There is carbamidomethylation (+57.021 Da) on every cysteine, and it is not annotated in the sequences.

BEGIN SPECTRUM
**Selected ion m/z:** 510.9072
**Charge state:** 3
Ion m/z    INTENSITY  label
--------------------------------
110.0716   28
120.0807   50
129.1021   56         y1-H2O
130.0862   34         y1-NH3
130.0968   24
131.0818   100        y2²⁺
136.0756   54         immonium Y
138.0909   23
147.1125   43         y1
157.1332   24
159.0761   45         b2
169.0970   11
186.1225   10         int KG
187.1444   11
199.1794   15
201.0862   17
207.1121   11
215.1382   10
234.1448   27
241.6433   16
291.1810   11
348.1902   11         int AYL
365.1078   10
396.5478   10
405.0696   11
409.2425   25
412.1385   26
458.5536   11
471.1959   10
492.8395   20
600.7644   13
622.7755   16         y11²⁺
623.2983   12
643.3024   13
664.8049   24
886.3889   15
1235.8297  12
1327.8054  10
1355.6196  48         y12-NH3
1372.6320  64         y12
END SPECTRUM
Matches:
  SAKGAYLYDEDGNK: 90%
Formula: C66H99N17O25 | Monoisotopic mass: 1529.6998 Da | Matched intensity: 49% | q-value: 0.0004 | Organism: Flavobacterium johnsoniae

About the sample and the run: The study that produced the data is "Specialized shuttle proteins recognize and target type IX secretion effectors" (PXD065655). Sample: Flavobacterium johnsoniae. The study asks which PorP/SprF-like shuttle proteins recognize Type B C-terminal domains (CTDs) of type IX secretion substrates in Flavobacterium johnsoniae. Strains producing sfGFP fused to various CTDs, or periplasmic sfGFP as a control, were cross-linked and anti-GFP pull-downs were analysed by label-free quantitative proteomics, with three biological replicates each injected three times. Sample details: strain: CJ1827 (streptomycin-resistant derivative of ATCC 17061); material: cell lysate; medium: Casitone Yeast Extract (CYE); extract: anti-GFP co-immunoprecipitation after DSSO cross-linking. Digestion enzyme: trypsin. Acquisition was done on Q Exactive Plus. Where isotope peaks gave a fragment's charge, it was converted to its singly charged m/z.